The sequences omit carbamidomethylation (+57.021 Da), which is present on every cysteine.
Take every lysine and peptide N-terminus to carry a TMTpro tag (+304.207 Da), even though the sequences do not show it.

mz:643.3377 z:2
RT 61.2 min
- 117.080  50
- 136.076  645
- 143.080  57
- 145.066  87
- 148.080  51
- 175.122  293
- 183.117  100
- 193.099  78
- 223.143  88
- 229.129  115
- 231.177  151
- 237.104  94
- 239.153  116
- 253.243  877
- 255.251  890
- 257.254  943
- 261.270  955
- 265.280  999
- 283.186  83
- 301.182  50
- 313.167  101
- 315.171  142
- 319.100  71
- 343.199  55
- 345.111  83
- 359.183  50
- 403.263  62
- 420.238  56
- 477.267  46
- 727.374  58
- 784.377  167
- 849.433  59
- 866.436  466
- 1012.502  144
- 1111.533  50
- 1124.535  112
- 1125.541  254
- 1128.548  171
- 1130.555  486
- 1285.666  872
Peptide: DGYSGVEVR
P(correct): 98%
Modifications: only the fixed ones
Formula: C49[13C]7H89N13[15N]2O19
Calculated mass: 1284.6635 Da
Precursor error: -2.0 ppm
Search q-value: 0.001
Source protein: Small ribosomal subunit protein uS3 (Rps3, A0A8C2QHB3)
Protein positions: 70-78
Species: Cricetulus griseus
Precursor neutral mass: 1284.661 Da
Cleavage: one end was not made by the enzyme
Order taken from the database: Y3-G5, V6-E7
Fragment annotation: y1 at 175.12; y8 at 866.44; b1 at 420.24; b2 at 477.27; b5 at 784.38; b7 at 1012.50; y6-17^2 at 315.17; Y immonium at 136.08

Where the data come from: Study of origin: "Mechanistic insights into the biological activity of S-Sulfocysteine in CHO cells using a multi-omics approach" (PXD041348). In terms of species, the sample is from Cricetulus griseus. Conditions of this sample: run type: fraction series; strain: CHO-K1 GS; material: cells; extract: tryptic peptides, high pH reversed-phase fraction; fraction: fraction 1. The digesting enzyme was trypsin. The mass spectrometer was timsTOF Pro.